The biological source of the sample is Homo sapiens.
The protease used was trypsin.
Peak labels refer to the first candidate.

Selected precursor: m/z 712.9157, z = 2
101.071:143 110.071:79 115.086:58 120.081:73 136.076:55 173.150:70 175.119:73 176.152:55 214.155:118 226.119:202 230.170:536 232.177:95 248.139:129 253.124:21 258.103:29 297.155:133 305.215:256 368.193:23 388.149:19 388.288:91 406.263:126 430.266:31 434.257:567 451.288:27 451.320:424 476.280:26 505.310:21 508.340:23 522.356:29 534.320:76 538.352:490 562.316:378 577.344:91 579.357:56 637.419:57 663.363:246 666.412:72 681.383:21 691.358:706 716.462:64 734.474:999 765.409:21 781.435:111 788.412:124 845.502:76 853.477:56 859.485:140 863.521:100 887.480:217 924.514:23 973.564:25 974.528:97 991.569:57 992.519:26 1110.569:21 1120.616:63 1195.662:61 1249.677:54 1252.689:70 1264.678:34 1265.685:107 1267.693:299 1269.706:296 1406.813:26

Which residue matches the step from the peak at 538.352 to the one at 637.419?
Taking the difference yields 99.067, in agreement with valine (V), residue mass 99.068.

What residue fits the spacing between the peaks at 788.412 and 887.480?
The separation is 99.068, consistent with valine (V) at residue mass 99.068.

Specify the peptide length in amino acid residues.
7 residues in total.

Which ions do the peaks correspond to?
[(451.32, "y1 +K(+304.21)"), (538.35, "y2 +S"), (637.42, "y3 +V"), (734.47, "y4 +P"), (863.52, "y5 +E"), (991.57, "y6 +Q"), (434.26, "b1 +(+304.21)-E"), (562.32, "b2 +Q"), (691.36, "b3 +E"), (788.41, "b4 +P"), (887.48, "b5 +V"), (716.46, "y4-H2O"), (845.50, "y5-H2O"), (973.56, "y6-H2O"), (406.26, "a1"), (534.32, "a2"), (663.36, "a3"), (859.49, "a5"), (101.07, "Imm-Q"), (305.22, "intact tag")]

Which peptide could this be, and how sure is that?
  (+304.21)-EQEPVSK(+304.21)	99%